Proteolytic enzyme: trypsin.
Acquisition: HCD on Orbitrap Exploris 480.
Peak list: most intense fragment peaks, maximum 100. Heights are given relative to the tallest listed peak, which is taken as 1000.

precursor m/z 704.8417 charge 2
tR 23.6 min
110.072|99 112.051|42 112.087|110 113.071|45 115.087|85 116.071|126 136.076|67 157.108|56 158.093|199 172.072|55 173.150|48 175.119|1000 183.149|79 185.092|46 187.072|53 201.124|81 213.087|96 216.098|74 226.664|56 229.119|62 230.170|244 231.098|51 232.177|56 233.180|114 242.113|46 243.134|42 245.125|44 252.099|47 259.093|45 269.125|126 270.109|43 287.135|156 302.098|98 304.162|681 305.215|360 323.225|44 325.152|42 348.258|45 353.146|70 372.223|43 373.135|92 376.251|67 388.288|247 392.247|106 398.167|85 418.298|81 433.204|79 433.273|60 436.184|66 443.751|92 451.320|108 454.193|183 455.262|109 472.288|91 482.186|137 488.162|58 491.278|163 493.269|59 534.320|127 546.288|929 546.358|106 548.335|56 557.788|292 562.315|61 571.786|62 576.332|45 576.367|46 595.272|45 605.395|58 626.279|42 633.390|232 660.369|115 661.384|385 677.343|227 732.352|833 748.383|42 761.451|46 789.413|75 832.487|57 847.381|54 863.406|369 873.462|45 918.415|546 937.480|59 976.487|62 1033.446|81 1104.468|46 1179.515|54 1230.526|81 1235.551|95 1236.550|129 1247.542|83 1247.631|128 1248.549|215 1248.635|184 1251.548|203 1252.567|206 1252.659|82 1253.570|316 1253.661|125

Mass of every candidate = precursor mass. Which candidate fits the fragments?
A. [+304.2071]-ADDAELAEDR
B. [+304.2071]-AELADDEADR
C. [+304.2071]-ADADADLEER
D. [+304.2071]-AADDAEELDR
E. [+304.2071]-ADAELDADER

C
The b and y ions that match come to 7 for A, 3 for B, 15 for C, 8 for D and 8 for E.

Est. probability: 0.99
Peak annotations: y1 (175.119); y2 (304.162); y3 (433.204); y4 (546.288); y6 (732.352); y7 (847.381); y8 (918.415); y9 (1033.446); b1 (376.251); b2 (491.278); b3 (562.315); b4 (677.343); b5 (748.383); b6 (863.406); b7 (976.487); y1-H2O (157.108); y1-NH3 (158.093); y2-NH3 (287.135); a1 (348.258); a3 (534.320); DA internal (187.072); DL-CO internal (201.124); DL internal (229.119); EE-CO internal (231.098); LE internal (243.134); EE internal (259.093); DAD internal (302.098); DADA internal (373.135); imm(R-NH3) (112.087); cleaved tag (305.215)